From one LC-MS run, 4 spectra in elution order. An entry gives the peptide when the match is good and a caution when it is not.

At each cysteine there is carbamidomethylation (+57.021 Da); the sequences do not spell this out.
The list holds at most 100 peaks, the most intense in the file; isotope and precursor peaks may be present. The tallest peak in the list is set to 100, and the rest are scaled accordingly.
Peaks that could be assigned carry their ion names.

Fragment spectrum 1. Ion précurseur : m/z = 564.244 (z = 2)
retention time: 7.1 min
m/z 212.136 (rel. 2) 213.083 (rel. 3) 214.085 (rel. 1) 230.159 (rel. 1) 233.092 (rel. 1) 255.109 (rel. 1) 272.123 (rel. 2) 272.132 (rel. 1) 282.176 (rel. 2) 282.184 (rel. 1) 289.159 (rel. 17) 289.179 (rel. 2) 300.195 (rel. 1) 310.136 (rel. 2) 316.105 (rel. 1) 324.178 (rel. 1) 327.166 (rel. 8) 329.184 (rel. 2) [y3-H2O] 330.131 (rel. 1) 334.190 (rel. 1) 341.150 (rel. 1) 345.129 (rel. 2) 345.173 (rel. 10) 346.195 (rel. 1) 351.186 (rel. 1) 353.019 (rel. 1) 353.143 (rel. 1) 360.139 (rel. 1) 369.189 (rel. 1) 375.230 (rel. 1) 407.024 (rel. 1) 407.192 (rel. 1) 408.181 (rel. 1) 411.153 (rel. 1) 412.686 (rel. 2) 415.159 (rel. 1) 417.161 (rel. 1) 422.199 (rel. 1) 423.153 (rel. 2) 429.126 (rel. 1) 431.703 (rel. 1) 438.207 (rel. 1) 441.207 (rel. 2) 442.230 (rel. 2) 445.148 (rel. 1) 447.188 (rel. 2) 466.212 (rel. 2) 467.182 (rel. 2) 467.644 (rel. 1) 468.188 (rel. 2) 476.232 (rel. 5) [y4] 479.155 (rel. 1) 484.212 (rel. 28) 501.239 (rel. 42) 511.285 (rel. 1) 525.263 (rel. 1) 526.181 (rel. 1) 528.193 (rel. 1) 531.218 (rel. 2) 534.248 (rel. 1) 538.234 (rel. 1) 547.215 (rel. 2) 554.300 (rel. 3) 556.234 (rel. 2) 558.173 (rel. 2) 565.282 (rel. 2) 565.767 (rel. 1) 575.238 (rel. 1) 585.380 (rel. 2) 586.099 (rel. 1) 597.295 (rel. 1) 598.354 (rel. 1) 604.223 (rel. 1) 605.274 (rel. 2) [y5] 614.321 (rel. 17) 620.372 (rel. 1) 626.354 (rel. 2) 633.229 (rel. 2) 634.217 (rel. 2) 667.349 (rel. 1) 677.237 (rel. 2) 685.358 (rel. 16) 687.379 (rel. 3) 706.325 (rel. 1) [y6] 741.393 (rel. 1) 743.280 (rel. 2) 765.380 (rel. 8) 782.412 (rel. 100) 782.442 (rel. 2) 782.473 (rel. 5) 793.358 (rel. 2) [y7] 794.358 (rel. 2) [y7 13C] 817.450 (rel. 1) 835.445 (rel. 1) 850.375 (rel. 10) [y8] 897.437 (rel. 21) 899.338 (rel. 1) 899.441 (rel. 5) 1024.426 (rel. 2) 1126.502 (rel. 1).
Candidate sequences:
#1 NYGSTEEEAK (prob. 90%)
Probable second peptide in the scan: TKDPAIPDNR [z=2] - 289.159 is y2; 345.173 is b3; 442.230 is b4; 501.239 is y4; 614.321 is y5; 685.358 is y6; 782.412 is y7; 897.437 is y8

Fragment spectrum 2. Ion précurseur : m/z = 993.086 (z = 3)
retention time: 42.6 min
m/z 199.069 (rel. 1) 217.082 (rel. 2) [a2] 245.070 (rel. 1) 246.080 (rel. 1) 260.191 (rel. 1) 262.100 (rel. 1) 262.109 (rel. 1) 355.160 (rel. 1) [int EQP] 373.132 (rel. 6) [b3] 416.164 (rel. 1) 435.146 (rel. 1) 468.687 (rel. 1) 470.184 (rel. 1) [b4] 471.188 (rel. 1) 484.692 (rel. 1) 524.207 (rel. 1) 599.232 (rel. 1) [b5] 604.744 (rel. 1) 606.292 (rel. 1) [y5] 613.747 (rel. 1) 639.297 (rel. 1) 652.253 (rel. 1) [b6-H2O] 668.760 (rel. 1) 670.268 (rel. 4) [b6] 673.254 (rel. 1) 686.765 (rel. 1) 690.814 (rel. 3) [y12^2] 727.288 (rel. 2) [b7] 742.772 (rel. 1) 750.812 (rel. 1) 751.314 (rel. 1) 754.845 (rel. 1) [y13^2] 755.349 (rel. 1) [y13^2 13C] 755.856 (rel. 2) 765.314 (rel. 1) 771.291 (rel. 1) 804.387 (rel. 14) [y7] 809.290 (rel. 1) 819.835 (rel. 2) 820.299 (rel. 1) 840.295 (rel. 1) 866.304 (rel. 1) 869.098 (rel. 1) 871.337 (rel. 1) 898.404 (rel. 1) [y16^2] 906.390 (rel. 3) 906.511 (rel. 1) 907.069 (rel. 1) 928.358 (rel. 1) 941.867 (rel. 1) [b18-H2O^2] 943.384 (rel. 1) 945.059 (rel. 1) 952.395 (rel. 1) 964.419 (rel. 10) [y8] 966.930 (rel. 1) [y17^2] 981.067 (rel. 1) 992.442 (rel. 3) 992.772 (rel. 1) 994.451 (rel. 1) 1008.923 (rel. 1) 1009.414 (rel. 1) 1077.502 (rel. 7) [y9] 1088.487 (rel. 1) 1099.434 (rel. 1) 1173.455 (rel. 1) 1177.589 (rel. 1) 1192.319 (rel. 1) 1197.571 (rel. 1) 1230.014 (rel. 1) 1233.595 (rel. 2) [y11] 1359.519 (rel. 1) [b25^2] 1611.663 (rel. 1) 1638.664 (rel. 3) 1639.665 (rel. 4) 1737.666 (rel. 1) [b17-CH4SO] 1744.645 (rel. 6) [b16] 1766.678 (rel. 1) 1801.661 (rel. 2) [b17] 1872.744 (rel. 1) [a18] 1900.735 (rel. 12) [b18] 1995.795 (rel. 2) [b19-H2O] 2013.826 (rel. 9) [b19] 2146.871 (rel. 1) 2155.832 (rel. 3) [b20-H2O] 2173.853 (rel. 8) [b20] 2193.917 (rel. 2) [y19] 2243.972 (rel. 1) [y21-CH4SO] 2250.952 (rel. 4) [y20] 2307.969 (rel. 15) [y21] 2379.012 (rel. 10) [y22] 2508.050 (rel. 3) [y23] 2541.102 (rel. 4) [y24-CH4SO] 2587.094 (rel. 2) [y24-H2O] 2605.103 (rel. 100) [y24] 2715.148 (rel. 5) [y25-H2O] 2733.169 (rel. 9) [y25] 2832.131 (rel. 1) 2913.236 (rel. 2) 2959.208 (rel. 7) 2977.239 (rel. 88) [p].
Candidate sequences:
#1 DEQPEAGGCTHASEQM[+15.9949]GVLCPTGCELK (prob. 99%)

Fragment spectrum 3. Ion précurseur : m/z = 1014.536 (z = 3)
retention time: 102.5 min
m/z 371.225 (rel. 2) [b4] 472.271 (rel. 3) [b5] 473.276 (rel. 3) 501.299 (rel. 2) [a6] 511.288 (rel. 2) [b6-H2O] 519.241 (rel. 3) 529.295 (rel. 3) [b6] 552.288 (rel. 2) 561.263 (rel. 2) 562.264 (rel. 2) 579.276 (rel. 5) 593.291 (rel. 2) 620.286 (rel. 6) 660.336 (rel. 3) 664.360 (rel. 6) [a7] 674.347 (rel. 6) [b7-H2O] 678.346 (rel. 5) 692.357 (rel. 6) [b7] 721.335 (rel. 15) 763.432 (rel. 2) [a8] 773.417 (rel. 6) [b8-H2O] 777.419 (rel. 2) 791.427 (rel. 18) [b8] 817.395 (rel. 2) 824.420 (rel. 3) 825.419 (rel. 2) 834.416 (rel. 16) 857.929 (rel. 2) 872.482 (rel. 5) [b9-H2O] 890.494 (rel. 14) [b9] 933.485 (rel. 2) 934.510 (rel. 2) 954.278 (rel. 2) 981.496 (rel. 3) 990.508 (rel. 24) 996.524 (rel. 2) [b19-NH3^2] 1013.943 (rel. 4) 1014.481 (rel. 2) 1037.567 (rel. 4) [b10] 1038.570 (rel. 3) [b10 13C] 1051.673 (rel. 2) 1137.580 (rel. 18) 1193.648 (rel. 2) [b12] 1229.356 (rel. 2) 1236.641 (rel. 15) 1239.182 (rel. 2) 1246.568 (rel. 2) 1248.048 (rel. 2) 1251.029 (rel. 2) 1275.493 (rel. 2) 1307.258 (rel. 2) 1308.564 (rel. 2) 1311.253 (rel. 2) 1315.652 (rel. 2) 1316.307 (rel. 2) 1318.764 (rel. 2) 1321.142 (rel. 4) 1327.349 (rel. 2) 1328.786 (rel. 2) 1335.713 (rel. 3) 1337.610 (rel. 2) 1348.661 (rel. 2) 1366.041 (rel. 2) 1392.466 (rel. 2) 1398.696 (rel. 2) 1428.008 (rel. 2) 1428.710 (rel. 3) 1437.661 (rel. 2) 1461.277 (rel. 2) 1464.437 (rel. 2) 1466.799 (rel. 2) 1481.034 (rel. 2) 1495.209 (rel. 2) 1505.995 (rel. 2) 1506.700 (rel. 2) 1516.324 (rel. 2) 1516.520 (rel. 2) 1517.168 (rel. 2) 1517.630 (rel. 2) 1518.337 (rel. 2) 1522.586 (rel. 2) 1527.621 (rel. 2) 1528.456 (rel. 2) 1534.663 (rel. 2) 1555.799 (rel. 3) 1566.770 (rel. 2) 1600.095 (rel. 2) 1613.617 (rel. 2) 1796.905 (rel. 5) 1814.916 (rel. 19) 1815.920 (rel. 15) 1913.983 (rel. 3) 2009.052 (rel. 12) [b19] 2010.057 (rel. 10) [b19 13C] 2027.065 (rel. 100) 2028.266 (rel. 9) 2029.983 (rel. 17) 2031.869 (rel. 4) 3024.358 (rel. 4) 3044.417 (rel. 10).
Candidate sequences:
#1 IVTGTGYVVFGVITTENEKKSFPASLQR (prob. 90%)

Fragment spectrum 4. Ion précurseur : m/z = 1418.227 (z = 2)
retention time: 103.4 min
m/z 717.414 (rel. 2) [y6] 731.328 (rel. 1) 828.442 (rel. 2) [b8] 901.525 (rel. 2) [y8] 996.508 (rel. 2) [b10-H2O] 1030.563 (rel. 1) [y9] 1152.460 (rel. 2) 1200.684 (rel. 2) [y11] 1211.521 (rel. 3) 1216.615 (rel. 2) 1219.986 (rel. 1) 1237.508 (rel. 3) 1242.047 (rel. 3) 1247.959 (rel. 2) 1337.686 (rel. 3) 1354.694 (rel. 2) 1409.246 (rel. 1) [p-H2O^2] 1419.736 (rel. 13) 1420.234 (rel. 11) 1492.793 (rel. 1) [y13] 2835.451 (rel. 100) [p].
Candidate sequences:
#1 LGLITDSQADSLEYEVAEALQDLITK (prob. 60%)
#2 something else (prob. 40%)

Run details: The sample was digested using trypsin. Analysis was carried out on timsTOF Pro.